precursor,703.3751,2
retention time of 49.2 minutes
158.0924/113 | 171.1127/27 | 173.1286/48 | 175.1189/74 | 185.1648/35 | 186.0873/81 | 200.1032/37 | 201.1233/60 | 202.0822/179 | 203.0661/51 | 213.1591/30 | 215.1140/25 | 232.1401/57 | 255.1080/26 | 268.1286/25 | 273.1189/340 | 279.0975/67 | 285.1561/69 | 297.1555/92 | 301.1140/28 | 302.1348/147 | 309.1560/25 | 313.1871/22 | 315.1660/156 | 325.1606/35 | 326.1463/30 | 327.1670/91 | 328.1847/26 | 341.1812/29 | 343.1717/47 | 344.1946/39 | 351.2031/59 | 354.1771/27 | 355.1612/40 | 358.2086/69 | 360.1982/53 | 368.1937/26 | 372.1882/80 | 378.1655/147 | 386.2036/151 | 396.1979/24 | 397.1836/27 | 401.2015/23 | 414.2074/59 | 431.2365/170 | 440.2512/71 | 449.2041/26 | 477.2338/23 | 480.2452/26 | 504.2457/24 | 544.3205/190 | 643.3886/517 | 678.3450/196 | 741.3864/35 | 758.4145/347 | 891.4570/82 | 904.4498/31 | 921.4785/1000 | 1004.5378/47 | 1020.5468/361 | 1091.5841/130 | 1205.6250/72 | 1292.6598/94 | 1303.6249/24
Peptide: ISNAVYDVIAQGR (99%)
Molecular formula: C61H100N18O20 | Intensity explained: 82% | Backbone bonds with an ion: 12 of 12 | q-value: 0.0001 | Protein match: Isocitrate dehydrogenase [NAD] subunit 1, mitochondrial (MMYC01_208299, A0A175VWD8) | Position in protein: 352-364 | Measured neutral mass: 1404.736 Da | Residues the ladder does not order: none
Labelled peaks: 158.0924 y1-NH3; 171.1127 int AV; 173.1286 a2; 175.1189 y1; 185.1648 int VI-CO; 186.0873 int NA; 200.1032 int AQ; 201.1233 b2; 202.0822 int SN; 213.1591 int VI; 215.1140 y2-NH3; 232.1401 y2; 255.1080 int SNA-H2O; 273.1189 int SNA; 279.0975 int YD; 285.1561 int NAV; 297.1555 b3-H2O; 313.1871 int IAQ; 315.1660 b3; 328.1847 int DVI; 343.1717 y3-NH3; 358.2086 a4; 360.1982 y3; 368.1937 b4-H2O; 372.1882 int SNAV; 378.1655 int VYD; 386.2036 b4; 414.2074 y4-NH3; 431.2365 y4; 449.2041 int AVYD; 477.2338 int VYDV; 544.3205 y5; 643.3886 y6; 741.3864 y7-NH3; 758.4145 y7; 904.4498 y8-NH3; 921.4785 y8; 1020.5468 y9; 1091.5841 y10; 1205.6250 y11; 1292.6598 y12

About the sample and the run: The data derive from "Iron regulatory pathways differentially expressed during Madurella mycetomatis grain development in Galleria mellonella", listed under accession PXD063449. The origin of the sample is Madurella mycetomatis. Digestion protease: trypsin. Fragmentation: HCD; instrument: Q Exactive.